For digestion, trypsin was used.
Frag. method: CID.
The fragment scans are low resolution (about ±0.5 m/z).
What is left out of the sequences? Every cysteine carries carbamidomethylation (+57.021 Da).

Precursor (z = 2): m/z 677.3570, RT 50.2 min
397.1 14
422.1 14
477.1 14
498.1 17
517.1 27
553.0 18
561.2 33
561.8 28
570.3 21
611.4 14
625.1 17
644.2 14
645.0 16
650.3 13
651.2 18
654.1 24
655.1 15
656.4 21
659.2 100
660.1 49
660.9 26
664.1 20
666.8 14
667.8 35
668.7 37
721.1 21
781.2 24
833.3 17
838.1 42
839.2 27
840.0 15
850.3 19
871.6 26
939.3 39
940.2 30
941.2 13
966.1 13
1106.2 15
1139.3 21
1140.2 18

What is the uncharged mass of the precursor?
1352.699 Da, which is the difference m/z − 1.00728 multiplied by 2.

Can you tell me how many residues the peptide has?
It contains 12 residues.

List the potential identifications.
{"ITTVTGVEMFQK": "very strong, 99%"}

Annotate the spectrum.
397.1 b4-H2O, 422.1 y3, 498.1 b5-H2O, 553.0 y4, 561.2 y10-H2O^2, 570.3 y10^2, 644.2 a7, 654.1 b7-H2O, 664.1 y5-H2O, 781.2 y6, 838.1 y7, 839.2 y7 iso1, 939.3 y8, 940.2 y8 iso1, 1139.3 y10, 1140.2 y10 iso1

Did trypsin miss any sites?
None present.

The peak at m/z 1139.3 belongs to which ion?
The ion y10 gives the peak at m/z 1139.3; it corresponds to the last 10 residues (TVTGVEMFQK), charge 1+.

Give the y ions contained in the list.
y3, y4, y6, y7, y8 and y10.